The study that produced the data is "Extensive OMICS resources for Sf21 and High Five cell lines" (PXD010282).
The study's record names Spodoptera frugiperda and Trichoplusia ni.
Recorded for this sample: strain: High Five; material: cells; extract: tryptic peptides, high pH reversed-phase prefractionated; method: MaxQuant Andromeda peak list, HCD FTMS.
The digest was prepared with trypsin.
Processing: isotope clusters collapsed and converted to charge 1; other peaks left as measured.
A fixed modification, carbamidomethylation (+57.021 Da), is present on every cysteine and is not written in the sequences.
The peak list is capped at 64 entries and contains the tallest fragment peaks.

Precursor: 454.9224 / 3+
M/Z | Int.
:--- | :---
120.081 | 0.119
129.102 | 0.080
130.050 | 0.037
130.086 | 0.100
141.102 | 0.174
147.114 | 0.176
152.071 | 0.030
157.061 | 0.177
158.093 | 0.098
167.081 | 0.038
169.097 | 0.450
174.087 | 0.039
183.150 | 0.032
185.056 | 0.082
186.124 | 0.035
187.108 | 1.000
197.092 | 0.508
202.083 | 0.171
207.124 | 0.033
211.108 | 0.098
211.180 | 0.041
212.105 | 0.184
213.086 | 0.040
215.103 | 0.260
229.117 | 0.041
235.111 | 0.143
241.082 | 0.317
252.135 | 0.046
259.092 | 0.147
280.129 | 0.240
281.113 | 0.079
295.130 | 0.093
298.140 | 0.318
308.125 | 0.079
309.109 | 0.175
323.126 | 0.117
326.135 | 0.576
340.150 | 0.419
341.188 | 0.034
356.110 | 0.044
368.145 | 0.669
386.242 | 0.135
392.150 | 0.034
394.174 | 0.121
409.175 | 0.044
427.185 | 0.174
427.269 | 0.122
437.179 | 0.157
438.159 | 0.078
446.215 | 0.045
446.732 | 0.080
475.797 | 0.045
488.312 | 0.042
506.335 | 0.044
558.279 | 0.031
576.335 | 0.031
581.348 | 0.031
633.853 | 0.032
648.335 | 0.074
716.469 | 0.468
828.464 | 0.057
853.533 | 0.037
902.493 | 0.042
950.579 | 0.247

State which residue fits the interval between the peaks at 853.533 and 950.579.
The gap amounts to 97.046; the matching residue is proline (P) at residue mass 97.053.

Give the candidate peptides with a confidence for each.
SNPNPHPIVFLK (very high, 99%)

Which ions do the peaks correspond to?
y6 716.469, y8 950.579, y1 147.114, b2 202.083, y7++ 427.269, imm(F) 120.081, y1-NH3 130.086, b2-NH3 185.056, y1-H2O 129.102, y8++ 475.797, y4 506.335, a2 174.087, y7 853.533, y10++ 581.348

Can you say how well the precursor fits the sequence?
By calculation the m/z is 454.9225, which means an error of -0.1 ppm.

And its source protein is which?
Protein tramtrack, beta isoform-like isoform X9 (LOC113508048, A0A7E5X0X9, Trichoplusia ni), residues 63 to 74.

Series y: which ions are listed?
y1, y4, y6, y7, y8 and y10.

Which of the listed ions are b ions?
b2.